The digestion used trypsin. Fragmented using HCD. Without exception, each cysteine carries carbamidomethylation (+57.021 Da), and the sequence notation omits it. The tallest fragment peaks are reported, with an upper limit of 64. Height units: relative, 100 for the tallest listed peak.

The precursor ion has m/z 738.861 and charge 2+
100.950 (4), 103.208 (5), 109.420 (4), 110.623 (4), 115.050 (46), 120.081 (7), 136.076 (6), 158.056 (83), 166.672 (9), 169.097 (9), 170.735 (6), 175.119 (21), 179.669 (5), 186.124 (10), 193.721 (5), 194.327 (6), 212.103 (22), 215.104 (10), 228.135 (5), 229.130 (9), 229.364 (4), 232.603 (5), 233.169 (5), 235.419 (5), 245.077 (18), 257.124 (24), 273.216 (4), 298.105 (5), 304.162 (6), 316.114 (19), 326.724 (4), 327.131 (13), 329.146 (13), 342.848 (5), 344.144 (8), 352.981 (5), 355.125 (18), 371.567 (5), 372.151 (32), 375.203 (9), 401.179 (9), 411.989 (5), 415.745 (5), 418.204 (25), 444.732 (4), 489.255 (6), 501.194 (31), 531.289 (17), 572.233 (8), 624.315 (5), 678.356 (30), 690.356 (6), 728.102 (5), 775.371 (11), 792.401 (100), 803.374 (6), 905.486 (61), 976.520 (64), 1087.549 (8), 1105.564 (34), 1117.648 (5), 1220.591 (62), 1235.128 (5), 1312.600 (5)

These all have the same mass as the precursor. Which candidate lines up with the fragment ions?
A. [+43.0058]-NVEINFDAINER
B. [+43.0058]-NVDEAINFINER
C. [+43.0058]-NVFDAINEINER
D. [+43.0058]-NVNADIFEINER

B. The b and y ions that match come to 7 for A, 15 for B, 7 for C and 7 for D.

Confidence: 0.99
Identified fragments: 175.119 -> y1+; 304.162 -> y2+; 418.204 -> y3+; 531.289 -> y4+; 678.356 -> y5+; 792.401 -> y6+; 905.486 -> y7+; 976.520 -> y8+; 1105.564 -> y9+; 1220.591 -> y10+; 158.056 -> b1+; 257.124 -> b2+; 372.151 -> b3+; 501.194 -> b4+; 572.233 -> b5+; 401.179 -> y3-NH3+; 775.371 -> y6-NH3+; 444.732 -> y7-NH3++; 1087.549 -> y9-H2O+; 355.125 -> b3-NH3+; 229.130 -> a2+; 215.104 -> internal-VD; 228.135 -> internal-IN; 245.077 -> internal-DE; 298.105 -> internal-DEA-H2O; 316.114 -> internal-DEA; 344.144 -> internal-VDE; 375.203 -> internal-INF; 120.081 -> imm(F)